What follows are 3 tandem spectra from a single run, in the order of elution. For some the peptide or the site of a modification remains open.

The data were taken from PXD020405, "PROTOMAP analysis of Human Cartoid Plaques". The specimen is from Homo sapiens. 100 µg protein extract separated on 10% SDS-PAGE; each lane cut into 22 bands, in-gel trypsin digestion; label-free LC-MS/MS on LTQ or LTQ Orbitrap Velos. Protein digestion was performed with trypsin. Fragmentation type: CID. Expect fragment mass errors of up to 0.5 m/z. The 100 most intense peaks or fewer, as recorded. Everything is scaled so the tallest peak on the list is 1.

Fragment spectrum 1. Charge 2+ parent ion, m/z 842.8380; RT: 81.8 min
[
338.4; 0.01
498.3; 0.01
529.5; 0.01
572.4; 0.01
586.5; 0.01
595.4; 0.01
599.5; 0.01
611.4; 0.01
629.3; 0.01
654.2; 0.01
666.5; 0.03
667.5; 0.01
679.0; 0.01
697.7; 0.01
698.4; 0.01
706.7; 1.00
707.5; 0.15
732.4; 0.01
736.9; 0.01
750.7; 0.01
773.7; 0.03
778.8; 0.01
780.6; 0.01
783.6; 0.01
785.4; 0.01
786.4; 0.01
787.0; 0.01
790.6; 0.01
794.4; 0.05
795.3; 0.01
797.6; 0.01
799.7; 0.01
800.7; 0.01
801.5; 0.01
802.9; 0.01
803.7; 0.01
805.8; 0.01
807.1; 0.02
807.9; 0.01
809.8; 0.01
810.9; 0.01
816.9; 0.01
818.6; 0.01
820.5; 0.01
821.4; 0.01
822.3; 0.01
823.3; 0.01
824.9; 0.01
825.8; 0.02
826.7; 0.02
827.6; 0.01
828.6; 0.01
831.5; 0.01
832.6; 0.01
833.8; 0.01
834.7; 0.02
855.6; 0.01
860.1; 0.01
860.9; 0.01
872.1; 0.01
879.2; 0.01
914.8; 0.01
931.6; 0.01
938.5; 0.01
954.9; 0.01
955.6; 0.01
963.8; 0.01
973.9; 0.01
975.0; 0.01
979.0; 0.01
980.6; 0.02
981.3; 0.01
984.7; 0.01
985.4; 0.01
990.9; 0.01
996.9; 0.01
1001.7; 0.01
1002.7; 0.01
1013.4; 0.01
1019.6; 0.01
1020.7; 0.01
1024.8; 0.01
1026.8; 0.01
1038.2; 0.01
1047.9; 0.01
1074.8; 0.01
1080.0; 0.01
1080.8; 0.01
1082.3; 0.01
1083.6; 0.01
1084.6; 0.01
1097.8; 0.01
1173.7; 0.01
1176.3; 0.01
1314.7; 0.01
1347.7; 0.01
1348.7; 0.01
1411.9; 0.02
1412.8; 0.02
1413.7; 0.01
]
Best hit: SWPGC[+71.0371]QEC[+57.0215]PAC[+57.0215]YR
Chance of being right: 35%
Measured neutral mass: 1683.661 Da
Peak assignments:
m/z 666.5: y5
m/z 667.5: y5 isotope
m/z 706.7: y11++

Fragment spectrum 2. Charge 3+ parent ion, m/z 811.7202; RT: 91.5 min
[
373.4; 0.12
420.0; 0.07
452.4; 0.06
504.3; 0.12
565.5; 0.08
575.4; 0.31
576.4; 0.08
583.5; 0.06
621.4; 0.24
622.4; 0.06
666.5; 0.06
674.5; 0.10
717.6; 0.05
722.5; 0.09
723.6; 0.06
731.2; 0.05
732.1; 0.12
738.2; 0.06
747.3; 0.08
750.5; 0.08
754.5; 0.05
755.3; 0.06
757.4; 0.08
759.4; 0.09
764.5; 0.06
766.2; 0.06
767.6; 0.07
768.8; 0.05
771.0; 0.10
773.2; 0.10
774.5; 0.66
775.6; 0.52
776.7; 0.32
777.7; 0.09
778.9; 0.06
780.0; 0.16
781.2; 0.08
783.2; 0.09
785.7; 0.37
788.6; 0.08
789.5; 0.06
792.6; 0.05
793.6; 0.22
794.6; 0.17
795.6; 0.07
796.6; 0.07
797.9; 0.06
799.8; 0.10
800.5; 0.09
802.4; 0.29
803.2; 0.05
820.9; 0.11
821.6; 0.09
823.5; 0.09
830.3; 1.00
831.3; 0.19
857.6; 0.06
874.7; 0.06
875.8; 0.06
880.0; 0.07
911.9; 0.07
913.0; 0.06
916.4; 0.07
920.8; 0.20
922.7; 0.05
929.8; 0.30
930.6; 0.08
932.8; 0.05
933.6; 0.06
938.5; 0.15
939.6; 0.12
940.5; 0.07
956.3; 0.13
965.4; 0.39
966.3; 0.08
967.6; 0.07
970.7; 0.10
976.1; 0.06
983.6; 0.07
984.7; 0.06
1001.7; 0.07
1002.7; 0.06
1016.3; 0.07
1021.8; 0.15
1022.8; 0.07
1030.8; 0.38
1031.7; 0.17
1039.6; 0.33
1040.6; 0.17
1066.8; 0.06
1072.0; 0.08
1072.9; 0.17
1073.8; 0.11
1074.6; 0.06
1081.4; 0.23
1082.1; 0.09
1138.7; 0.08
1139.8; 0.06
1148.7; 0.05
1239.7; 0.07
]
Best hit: RQEC[+57.0215]SIPVC[+57.0215]GQ[+0.9840]DQVTVAMTPR
Chance of being right: 45%
Could also be: RQEC[+57.0215]SIPVC[+57.0215]GQDQVTVAMTPR as its M+1 isotope, probability 35%; RQEC[+57.0215]SIPVC[+57.0215]GQDQ[+0.9840]VTVAMTPR, probability 15%
Protein: Prothrombin (F2, P00734)
Measured neutral mass: 2432.139 Da
Peak assignments for the leading candidate:
m/z 373.4: y3
m/z 504.3: y4
m/z 575.4: y5
m/z 576.4: y5 isotope
m/z 674.5: y6
m/z 774.5: b6
m/z 830.3: b14++
m/z 857.6: y8-NH3
m/z 874.7: y8
m/z 965.4: b17++
m/z 970.7: b8
m/z 1030.8: b18++

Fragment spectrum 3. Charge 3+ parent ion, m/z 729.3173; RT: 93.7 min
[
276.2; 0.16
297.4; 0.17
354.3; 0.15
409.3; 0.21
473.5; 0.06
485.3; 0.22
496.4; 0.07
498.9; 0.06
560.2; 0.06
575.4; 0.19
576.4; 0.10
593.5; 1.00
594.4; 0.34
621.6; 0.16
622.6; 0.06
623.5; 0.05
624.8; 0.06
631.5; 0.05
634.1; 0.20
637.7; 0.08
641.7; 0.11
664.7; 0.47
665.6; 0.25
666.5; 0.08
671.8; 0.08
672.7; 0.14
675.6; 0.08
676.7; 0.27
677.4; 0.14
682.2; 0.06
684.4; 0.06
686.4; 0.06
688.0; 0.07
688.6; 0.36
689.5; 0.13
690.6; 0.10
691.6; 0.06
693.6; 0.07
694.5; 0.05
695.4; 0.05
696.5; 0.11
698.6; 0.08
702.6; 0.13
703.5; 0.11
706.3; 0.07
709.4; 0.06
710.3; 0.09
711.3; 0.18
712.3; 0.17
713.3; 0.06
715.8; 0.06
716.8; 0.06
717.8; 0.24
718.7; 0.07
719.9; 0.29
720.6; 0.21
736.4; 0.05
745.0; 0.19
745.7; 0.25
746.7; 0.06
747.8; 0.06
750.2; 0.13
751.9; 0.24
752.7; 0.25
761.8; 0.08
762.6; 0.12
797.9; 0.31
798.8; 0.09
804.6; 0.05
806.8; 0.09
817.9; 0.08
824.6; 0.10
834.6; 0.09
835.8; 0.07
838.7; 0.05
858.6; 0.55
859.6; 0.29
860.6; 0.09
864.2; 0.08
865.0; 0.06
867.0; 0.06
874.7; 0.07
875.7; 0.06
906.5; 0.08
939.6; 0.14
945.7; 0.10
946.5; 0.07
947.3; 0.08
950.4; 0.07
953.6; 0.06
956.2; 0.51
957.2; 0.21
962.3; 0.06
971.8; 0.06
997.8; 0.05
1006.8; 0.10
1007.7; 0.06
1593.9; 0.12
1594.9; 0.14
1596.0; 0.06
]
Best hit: C[+57.0215]PPGYIGLSC[+71.0371]QDC[+57.0215]APGYTR
Chance of being right: 75%
Measured neutral mass: 2184.930 Da
Peak assignments:
m/z 276.2: y2
m/z 297.4: y5++
m/z 473.5: b9++
m/z 496.4: y4
m/z 575.4: b5
m/z 576.4: b5 isotope
m/z 593.5: y5
m/z 594.4: y5 isotope
m/z 621.6: y10++
m/z 664.7: y6
m/z 665.6: y6 isotope
m/z 682.2: b12++
m/z 688.6: b6
m/z 689.5: b6 isotope
m/z 750.2: y13++
m/z 806.8: y14++
m/z 824.6: y7
m/z 858.6: b8
m/z 859.6: b8 isotope
m/z 874.7: b16++
m/z 939.6: y8
m/z 945.7: b9
m/z 946.5: b9 isotope
m/z 947.3: b17-H2O++
m/z 956.2: b17++
m/z 1006.8: b18++
m/z 1593.9: b14 or y14-H2O
m/z 1594.9: y14-NH3
m/z 1596.0: y14-NH3 isotope